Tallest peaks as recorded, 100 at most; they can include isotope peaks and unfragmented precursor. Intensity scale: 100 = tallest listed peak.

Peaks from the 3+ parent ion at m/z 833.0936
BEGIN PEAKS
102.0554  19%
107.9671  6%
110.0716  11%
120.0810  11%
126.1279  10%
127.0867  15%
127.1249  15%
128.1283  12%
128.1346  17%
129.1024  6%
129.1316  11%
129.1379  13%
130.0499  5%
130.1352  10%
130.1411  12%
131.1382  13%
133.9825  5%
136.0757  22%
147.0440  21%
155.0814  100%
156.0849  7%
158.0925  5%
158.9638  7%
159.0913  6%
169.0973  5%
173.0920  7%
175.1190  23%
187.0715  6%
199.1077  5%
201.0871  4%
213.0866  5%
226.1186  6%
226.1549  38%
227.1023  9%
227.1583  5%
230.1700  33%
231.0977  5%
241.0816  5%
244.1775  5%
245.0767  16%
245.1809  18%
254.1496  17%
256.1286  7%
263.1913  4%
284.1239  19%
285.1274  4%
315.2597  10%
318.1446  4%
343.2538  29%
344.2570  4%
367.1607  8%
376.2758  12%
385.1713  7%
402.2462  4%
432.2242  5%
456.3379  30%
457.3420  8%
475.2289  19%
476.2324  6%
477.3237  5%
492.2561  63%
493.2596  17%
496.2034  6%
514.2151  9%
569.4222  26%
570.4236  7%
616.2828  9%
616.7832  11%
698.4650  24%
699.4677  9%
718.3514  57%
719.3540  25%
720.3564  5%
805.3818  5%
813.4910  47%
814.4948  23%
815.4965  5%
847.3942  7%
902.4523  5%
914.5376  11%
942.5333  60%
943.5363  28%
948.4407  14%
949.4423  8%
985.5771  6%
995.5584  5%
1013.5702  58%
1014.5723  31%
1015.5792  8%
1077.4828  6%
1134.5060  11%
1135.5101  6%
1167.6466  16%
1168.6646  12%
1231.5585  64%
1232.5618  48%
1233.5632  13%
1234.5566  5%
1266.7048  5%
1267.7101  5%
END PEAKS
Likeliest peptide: [TMT6plex]-ILLEDEAPGVPGETEPEPGYR (high)
Modifications: a TMT 6/10/11-plex tag on the N-terminus
Formula: C108[13C]4H174N25[15N]O38
Theoretical neutral mass: 2496.2587 Da
Precursor error: +0.1 ppm
Backbone bonds with an ion: 16 of 20
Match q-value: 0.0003
From protein: Chromodomain helicase DNA binding protein 3 (Chd3, B1AR17)
Position in protein: 1667-1687
Species: Mus musculus
Precursor neutral mass: 2496.259 Da
Residues whose order the peaks leave open: P8-G9, P16-E17, P18-Y20
What each peak is: 155.0814 is PG internal, 1231.5585 is y(11), 492.2561 is y(4), 942.5333 is b(6), 1013.5702 is b(7), 718.3514 is y(6), 1232.5618 is y(11) 13C, 813.4910 is b(5), 230.1700 is whole tag, 1014.5723 is b(7) 13C, 456.3379 is b(2), 343.2538 is b(1), 943.5363 is b(6) 13C, 569.4222 is b(3), 719.3540 is y(6) 13C, 698.4650 is b(4), 175.1190 is y(1), 814.4948 is b(5) 13C, 136.0757 is imm Y, 475.2289 is y(4)-17, 284.1239 is PGE internal, 102.0554 is imm E, 254.1496 is PGV internal, 493.2596 is y(4) 13C, 128.1346 is reporter, 1167.6466 is b(9), 245.0767 is ED internal, 127.1249 is reporter, 127.0867 is PG-28 internal, 948.4407 is y(8), 1233.5632 is y(11) 13C2, 129.1379 is reporter, 131.1382 is reporter, 130.1411 is reporter, 128.1283 is reporter, 616.7832 is y(11)^2+ 13C, 129.1316 is reporter, 1134.5060 is y(10), 914.5376 is a(6), 315.2597 is a(1), 130.1352 is reporter, 126.1279 is reporter, 514.2151 is PGETE internal, 227.1023 is EP internal, 699.4677 is b(4) 13C, 616.2828 is y(11)^2+, 949.4423 is y(8) 13C, 1015.5792 is b(7) 13C2, 457.3420 is b(2) 13C, 847.3942 is y(7), 156.0849 is PG internal 13C, 385.1713 is PGET internal, 173.0920 is EA-28 internal, 570.4236 is b(3) 13C, 226.1186 is APG internal, 1077.4828 is y(9), 985.5771 is a(7), 187.0715 is GE internal, 1135.5101 is y(10) 13C, 476.2324 is y(4)-17 13C, 169.0973 is AP internal, 213.0866 is ET-18 internal, 720.3564 is y(6) 13C2, 199.1077 is EP-28 internal, 1266.7048 is b(10), 815.4965 is b(5) 13C2, 1234.5566 is y(11) 13C3, 158.0925 is y(1)-17, 995.5584 is b(7)-18, 231.0977 is ET internal, 1267.7101 is b(10) 13C, 318.1446 is PGY internal, 201.0871 is EA internal, 344.2570 is b(1) 13C, 285.1274 is PGE internal 13C

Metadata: organism=Mus musculus. Experimental condition: material: CD4+ T cell blasts; extract: streptavidin affinity purification; mixed: p110δ-AviTag vs control pull-down, unstimulated vs TCR-stimulated. Peptides were produced with trypsin as the protease. Peptides were fragmented with HCD and the spectra were recorded on Q Exactive Plus.